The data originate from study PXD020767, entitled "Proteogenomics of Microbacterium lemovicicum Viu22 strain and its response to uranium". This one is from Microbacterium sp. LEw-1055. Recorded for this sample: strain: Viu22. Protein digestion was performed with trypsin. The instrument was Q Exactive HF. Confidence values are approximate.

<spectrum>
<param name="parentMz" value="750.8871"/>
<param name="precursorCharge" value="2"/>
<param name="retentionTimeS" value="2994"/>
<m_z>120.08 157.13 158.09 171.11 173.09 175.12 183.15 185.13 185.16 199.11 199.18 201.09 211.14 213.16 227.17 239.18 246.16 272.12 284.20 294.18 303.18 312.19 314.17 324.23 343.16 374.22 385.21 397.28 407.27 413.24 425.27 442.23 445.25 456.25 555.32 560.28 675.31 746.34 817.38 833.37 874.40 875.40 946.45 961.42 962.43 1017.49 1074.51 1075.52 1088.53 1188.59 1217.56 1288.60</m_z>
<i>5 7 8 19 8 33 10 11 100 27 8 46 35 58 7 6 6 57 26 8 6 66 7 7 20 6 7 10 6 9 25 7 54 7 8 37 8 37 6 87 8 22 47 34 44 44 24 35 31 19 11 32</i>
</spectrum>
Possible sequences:
1. VIAEAALSADDAAGAR, 99%
Modified residues: none; Theoretical neutral mass: 1499.7580 Da; Precursor mass error: +1.1 ppm; Share of listed intensity explained: 65%; Bond coverage: 14 of 15; Residues whose order the peaks leave open: V1-I2
Annotation:
175.12,y1
246.16,y2
303.18,y3
374.22,y4
445.25,y5
560.28,y6
675.31,y7
746.34,y8
833.37,y9
946.45,y10
1017.49,y11
1088.53,y12
1217.56,y13
1288.60,y14
213.16,b2
284.20,b3
413.24,b4
555.32,b6
158.09,y1-NH3
185.16,a2
157.13,int(IA-CO)
173.09,int(AE-CO)
185.13,int(IA)
201.09,int(AE)
272.12,int(AEA)
314.17,int(IAE)
343.16,int(AEAA)
385.21,int(IAEA)
Likely interfering peptide: TPLIISGPSSGEANR (2+, m/z 749.90): b2 199.11, b3 312.19, b4 425.27, y8 817.38, y9 874.40